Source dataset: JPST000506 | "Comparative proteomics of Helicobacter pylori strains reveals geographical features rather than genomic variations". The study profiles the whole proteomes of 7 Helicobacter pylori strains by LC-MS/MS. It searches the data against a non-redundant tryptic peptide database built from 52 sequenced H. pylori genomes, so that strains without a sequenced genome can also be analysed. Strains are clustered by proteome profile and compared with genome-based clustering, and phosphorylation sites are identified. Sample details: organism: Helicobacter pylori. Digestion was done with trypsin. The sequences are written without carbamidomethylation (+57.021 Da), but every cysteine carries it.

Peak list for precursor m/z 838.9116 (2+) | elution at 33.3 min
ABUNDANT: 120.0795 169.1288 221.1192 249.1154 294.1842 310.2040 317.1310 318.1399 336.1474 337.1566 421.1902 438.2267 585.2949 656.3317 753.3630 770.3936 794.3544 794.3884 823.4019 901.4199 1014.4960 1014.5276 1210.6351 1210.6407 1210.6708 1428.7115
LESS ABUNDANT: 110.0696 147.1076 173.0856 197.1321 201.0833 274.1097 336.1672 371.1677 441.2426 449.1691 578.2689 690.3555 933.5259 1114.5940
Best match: TFSMPVLMNAFGSFK
Confidence in the match: 99%
Elemental formula: C78H117N17O20S2
Precursor mass error: -0.9 ppm
Bonds covered: 9 of 14
Annotated peaks: 120.0795 (F immonium), 294.1842 (y2), 318.1399 (b3-H2O), 438.2267 (y4), 585.2949 (y5), 656.3317 (y6), 753.3630 (y7-NH3), 770.3936 (y7), 901.4199 (y8), 1014.4960 (y9), 1210.6351 (y11), 1428.7115 (y13)